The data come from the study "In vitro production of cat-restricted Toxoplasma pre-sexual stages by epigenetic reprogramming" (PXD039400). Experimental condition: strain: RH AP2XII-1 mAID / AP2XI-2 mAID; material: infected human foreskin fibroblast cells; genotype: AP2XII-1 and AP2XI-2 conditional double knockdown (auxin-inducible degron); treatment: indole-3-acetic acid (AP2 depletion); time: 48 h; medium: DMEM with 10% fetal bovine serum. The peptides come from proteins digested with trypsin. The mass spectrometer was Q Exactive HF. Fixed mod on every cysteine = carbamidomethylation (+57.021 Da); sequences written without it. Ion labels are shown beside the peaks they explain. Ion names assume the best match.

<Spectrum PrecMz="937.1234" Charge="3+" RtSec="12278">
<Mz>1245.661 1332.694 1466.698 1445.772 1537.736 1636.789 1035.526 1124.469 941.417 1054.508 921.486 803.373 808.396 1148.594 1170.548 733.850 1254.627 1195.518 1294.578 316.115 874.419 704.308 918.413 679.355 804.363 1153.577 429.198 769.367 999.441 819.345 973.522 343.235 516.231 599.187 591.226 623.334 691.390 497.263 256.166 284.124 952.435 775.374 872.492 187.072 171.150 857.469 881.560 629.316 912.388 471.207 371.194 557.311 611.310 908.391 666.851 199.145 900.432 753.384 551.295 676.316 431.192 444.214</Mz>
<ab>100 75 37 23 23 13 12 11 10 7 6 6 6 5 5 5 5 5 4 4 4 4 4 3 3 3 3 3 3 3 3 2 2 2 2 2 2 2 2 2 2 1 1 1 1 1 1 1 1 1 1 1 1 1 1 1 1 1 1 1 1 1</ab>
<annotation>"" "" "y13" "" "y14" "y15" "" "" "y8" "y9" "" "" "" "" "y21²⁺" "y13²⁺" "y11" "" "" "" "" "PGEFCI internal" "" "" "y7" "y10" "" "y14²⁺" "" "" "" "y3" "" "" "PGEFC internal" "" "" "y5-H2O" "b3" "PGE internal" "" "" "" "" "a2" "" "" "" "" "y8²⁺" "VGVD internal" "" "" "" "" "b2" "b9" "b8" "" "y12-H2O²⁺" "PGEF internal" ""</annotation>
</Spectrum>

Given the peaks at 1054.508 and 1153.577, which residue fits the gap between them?
Observed 99.069, residue mass 99.068, matched to valine (V).

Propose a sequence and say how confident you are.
{"VVGVDPGEFCIVAPDTVIHCEGDPVK": 0.99}
Likely interfering peptide: GEELLSPLNLEQAAYAR, 2+, precursor 937.49. Ions: b2 187.072, b3 316.115, b4 429.198, y5 551.295, b6 629.316, y6 679.355, y7 808.396, y8 921.486, y9 1035.526, y11 1245.661, y12 1332.694, y13 1445.772